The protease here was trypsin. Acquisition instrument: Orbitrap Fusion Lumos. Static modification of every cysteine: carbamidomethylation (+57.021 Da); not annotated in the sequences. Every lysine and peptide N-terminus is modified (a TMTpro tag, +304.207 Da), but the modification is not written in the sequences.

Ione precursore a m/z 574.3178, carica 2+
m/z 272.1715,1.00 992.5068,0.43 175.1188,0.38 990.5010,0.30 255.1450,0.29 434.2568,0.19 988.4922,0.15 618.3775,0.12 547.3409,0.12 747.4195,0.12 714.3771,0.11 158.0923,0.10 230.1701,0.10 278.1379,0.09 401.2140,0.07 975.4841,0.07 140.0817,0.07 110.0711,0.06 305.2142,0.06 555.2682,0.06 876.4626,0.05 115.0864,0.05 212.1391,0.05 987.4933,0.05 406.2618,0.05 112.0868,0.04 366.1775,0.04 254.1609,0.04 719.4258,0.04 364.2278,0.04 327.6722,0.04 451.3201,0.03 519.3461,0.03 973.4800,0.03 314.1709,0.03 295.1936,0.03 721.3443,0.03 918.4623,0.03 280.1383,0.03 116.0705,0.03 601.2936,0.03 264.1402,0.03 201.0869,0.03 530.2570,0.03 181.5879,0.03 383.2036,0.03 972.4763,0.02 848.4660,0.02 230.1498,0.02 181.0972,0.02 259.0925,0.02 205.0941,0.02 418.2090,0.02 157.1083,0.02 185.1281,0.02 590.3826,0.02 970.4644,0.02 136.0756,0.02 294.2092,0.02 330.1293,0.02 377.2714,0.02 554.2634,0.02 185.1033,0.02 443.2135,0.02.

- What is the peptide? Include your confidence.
  1. EIAEEPR, near certain, 99%

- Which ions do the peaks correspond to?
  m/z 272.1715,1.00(y2) 992.5068,0.43(n/a) 175.1188,0.38(y1) 990.5010,0.30(n/a) 255.1450,0.29(y2-NH3) 434.2568,0.19(b1) 988.4922,0.15(n/a) 618.3775,0.12(b3) 547.3409,0.12(b2) 747.4195,0.12(b4) 714.3771,0.11(y6) 158.0923,0.10(y1-NH3) 230.1701,0.10(n/a) 278.1379,0.09(n/a) 401.2140,0.07(y3) 975.4841,0.07(n/a) 140.0817,0.07(n/a) 110.0711,0.06(n/a) 305.2142,0.06(tag ion) 555.2682,0.06(n/a) 876.4626,0.05(b5) 115.0864,0.05(n/a) 212.1391,0.05(n/a) 987.4933,0.05(n/a) 406.2618,0.05(a1) 112.0868,0.04(Imm-R-NH3) 366.1775,0.04(n/a) 254.1609,0.04(y2-H2O) 719.4258,0.04(a4) 364.2278,0.04(n/a) 327.6722,0.04(n/a) 451.3201,0.03(n/a) 519.3461,0.03(a2) 973.4800,0.03(n/a) 314.1709,0.03(int(IAE)) 295.1936,0.03(n/a) 721.3443,0.03(n/a) 918.4623,0.03(n/a) 280.1383,0.03(n/a) 116.0705,0.03(n/a) 601.2936,0.03(y5) 264.1402,0.03(n/a) 201.0869,0.03(int(AE)) 530.2570,0.03(y4) 181.5879,0.03(n/a) 383.2036,0.03(y3-H2O) 972.4763,0.02(n/a) 848.4660,0.02(a5) 230.1498,0.02(n/a) 181.0972,0.02(n/a) 259.0925,0.02(int(EE)) 205.0941,0.02(n/a) 418.2090,0.02(n/a) 157.1083,0.02(y1-H2O) 185.1281,0.02(int(IA)) 590.3826,0.02(a3) 970.4644,0.02(n/a) 136.0756,0.02(n/a) 294.2092,0.02(n/a) 330.1293,0.02(int(AEE)) 377.2714,0.02(n/a) 554.2634,0.02(n/a) 185.1033,0.02(n/a) 443.2135,0.02(int(IAEE)).

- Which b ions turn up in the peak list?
  b1, b2, b3, b4 and b5.

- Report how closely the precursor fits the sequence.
  m/z (calc) = 574.3175; error = +0.4 ppm.

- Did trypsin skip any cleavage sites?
  None were missed.